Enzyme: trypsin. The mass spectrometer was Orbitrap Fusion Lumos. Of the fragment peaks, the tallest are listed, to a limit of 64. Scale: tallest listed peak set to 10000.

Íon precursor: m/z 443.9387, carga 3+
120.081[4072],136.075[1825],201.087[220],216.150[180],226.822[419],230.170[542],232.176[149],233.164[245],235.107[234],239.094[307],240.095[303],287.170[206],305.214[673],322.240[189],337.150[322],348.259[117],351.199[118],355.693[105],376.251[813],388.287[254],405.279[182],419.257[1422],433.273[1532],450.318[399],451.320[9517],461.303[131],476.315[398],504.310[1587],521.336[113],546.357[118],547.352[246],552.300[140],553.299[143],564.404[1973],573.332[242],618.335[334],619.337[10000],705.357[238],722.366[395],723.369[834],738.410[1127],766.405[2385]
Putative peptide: (tmtpro)-AGADFIK(tmtpro) (secure, 99%)
Mods: a TMTpro tag on the N-terminus and a TMTpro tag on K7; Bonds covered: 6 of 6; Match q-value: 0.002; Observed mass: 1328.794 Da
Fragment ions: 451.320 is y1; 564.404 is y2; 376.251 is b1; 433.273 is b2; 504.310 is b3; 619.337 is b4; 766.405 is b5; 348.259 is a1; 405.279 is a2; 476.315 is a3; 738.410 is a5; 120.081 is imm. F; 305.214 is cleaved tag